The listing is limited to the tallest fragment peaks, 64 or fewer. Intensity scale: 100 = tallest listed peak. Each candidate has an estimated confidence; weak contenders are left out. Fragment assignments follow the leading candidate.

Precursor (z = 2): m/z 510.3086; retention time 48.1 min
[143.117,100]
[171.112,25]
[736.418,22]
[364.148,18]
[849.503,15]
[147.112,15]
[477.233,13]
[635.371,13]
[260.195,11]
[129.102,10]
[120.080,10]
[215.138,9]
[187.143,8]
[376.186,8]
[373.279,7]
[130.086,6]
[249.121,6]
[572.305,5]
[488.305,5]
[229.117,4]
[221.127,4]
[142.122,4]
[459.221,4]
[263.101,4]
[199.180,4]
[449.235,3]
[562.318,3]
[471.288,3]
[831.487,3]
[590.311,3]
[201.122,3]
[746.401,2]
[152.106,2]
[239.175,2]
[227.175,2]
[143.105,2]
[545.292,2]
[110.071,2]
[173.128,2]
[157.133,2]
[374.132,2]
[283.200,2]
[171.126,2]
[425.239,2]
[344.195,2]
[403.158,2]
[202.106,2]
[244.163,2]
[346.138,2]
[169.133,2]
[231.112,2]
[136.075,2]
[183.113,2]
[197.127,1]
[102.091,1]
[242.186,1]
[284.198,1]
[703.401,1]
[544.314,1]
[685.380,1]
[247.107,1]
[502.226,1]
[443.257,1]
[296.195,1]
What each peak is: 147.112 = y(1)+, 260.195 = y(2)+, 373.279 = y(3)+, 488.305 = y(4)+, 635.371 = y(5)+, 736.418 = y(6)+, 849.503 = y(7)+, 171.112 = b(2)+, 284.198 = b(3)+, 129.102 = y(1)-H2O+, 130.086 = y(1)-NH3+, 242.186 = y(2)-H2O+, 831.487 = y(7)-H2O+, 143.117 = a(2)+, 187.143 = internal LT-CO, 197.127 = internal LT-H2O, 199.180 = internal IL-CO, 201.122 = internal DL-CO, 215.138 = internal LT, 221.127 = internal TF-CO, 227.175 = internal IL, 229.117 = internal DL, 231.112 = internal TF-H2O, 249.121 = internal TF, 263.101 = internal FD, 346.138 = internal TFD-H2O, 364.148 = internal TFD, 376.186 = internal FDL, 477.233 = internal LTFD, 120.080 = F immonium
Call: GILTFDLLK
Confidence: high
Lower-ranked matches: none
Mods: none | Precursor mass error: -3.6 ppm | Intensity explained: 82% | Cleavages seen: 7 of 8 | Precursor neutral mass: 1018.603 Da | Residues the ladder does not order: G1-I2

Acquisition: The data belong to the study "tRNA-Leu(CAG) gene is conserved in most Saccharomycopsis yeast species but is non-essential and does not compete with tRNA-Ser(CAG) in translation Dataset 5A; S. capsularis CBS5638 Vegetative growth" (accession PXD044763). Derived from Saccharomycopsis capsularis. Sample details: strain: CBS5638; material: cells; time: 3 days (vegetative growth); medium: YPD agar. Enzyme: trypsin. The peptide ions were fragmented by HCD; the mass spectrometer was Q Exactive.